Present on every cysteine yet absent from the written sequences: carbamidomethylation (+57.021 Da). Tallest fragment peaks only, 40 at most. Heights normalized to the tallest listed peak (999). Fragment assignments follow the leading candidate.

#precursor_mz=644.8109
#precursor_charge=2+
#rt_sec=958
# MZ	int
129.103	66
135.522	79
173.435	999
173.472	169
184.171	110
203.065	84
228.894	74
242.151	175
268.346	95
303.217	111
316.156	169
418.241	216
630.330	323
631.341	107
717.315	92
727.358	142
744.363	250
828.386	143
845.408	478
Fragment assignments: y2 +RK at 303.217; y3 +D at 418.241; y5 +PD at 630.330; y6 +N at 744.363; y7 +T at 845.408; b2 +SD at 203.065; b3 +L at 316.156; y1-H2O at 129.103; y7-NH3 at 828.386; int. LQ at 242.151
Possible sequences:
* SDLQTNPDDRK (high)
Mods: none
Calculated mass: 1287.6055 Da
Precursor error: +1.3 ppm
Intensity explained: 52%
Bonds covered: 7 of 10
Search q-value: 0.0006
Organism: Fusobacterium nucleatum
Observed mass: 1287.607 Da
Residues the ladder does not order: S1-D2, P7-D8, R10-K11

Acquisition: Organism: Fusobacterium nucleatum subsp. nucleatum ATCC 23726. Recorded for this sample: strain: ATCC 23726. Proteolysis was carried out with trypsin. Run on Orbitrap Fusion, fragmented with HCD.